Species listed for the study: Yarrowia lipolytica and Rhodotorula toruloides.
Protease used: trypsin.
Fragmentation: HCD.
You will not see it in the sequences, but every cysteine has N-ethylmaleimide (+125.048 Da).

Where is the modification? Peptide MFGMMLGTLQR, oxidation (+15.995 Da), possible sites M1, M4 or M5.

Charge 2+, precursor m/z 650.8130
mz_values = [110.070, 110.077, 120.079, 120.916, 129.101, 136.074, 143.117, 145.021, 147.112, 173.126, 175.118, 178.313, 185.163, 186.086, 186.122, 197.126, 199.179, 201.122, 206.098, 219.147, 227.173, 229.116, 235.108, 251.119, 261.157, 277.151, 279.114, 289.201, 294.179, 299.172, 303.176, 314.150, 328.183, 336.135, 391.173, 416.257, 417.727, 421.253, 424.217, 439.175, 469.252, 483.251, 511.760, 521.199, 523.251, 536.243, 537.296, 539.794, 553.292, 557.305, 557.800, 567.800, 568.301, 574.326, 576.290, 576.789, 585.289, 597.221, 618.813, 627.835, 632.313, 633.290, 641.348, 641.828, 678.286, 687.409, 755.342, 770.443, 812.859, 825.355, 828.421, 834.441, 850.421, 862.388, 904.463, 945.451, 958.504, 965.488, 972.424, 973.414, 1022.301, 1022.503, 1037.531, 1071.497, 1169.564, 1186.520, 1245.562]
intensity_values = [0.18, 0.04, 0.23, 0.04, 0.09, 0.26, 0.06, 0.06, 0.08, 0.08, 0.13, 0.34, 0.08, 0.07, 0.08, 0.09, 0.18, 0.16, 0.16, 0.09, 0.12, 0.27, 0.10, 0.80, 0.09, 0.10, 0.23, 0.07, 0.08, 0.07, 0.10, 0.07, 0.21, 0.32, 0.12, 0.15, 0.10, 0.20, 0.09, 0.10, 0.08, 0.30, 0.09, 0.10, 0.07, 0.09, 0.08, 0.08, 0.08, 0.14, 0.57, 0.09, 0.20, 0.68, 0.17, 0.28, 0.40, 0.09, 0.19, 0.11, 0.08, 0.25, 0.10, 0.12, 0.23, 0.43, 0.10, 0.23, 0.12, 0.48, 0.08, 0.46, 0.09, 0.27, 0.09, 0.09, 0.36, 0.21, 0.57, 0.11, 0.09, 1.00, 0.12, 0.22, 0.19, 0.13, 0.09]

M5 carries the modification: MFGMM[Oxidation]LGTLQR. The site that agrees with y_7++ at 417.727 and y_7 at 834.441 is M5 and not M4. Checked against y_10++ at 585.289, y_7 at 834.441 and y_9 at 1022.503: M5 fits, no fit for M1.

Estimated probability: 0.99
Fragment ions: 120.08 [immonium F], 175.12 [y_1], 251.12 [a_2], 279.11 [b_2], 303.18 [y_2], 336.14 [b_3], 416.26 [y_3], 417.73 [y_7++], 483.25 [y_8++], 511.76 [y_9++], 553.29 [y_10-CH4SO++], 557.31 [y_5-NH3], 574.33 [y_5], 576.29 [y_10-H2O++], 585.29 [y_10++], 618.81 [prec-CH4SO++], 687.41 [y_6], 770.44 [y_7-CH4SO], 834.44 [y_7], 958.50 [y_9-CH4SO], 965.49 [y_8], 1022.50 [y_9], 1169.56 [y_10]